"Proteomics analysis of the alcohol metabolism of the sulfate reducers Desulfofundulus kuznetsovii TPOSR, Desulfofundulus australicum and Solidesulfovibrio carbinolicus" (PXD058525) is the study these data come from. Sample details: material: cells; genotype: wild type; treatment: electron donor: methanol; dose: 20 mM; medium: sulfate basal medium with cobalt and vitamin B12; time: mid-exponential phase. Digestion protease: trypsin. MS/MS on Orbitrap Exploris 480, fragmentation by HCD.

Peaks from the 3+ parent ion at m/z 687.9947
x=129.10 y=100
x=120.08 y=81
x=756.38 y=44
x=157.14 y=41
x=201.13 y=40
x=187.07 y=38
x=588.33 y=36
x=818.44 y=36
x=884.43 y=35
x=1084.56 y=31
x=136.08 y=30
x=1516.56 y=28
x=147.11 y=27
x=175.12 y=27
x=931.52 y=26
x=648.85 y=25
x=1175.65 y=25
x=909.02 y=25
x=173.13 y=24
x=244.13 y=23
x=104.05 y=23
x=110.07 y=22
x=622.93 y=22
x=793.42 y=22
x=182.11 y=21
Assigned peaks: {"immonium F": 120.08, "b2": 187.07, "y8": 884.43, "y10": 1084.56, "y1": 175.12, "y12^2": 648.85, "immonium M": 104.05, "immonium H": 110.07}
First choice: DAEGFMDLVSLSGHETTPR
How sure: 90%
PTMs: none | Theoretical neutral mass: 2060.9473 Da | Precursor error: +7.2 ppm | Backbone bonds with an ion: 5 of 18 | Protein match: Glycosyltransferase family 9 protein (C3Y92_11815, A0A4P6I226) | Residues: 371-389 | Order not shown by the fragments: D1-A2, E3-D7, L8-V9, S10-L11, S12-P18